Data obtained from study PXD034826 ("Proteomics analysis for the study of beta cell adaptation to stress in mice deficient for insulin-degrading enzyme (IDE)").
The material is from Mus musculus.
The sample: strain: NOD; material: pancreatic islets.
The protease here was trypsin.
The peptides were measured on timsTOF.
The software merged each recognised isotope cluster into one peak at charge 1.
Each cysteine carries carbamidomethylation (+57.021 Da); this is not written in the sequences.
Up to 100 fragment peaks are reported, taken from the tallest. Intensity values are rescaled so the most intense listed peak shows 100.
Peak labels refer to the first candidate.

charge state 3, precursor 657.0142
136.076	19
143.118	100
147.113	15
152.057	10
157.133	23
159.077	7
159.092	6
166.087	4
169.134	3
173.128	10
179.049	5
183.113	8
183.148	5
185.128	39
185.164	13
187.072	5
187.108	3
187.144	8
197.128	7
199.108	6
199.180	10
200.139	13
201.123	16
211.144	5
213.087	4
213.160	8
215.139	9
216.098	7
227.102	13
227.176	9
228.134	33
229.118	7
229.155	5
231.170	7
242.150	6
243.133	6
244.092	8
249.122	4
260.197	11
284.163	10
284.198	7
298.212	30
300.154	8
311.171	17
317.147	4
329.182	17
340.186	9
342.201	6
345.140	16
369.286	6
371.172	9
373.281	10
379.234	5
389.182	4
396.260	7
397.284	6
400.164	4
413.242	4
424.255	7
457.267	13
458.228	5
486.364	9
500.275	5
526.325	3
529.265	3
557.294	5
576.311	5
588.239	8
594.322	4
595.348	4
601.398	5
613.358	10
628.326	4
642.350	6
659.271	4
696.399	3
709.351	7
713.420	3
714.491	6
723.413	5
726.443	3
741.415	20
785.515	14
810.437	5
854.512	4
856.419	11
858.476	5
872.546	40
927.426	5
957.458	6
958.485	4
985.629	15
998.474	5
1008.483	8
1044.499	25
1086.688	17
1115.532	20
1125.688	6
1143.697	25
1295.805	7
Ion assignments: {"231.170": "y2 +LV", "457.267": "y4 +PE", "594.322": "y5 +H", "709.351": "y6 +D", "856.419": "y7 +F", "957.458": "y8 +T", "1044.499": "y9 +S", "1115.532": "y10 +A", "185.128": "b2 +LA", "298.212": "b3 +L", "397.284": "b4 +V", "741.415": "b8", "213.160": "y2-H2O", "342.201": "y3-H2O", "576.311": "y5-H2O", "157.133": "a2", "369.286": "a4", "713.420": "a8", "216.098": "internal-TGG", "244.092": "internal-GGE", "284.198": "internal-ALV", "300.154": "internal-GEI", "340.186": "internal-PEL", "345.140": "internal-TGGE", "400.164": "internal-FDH"}
Top candidate: LALVTGGEIASTFDHPELV
Probability: 0.99
Alternative assignments: none
Molecular formula: C89H141N21O29
Monoisotopic mass: 1968.0204 Da
Protein: T-complex protein 1 subunit beta (Cct2, P80314)
Location: 323-341
Species: Mus musculus
Observed mass: 1968.021 Da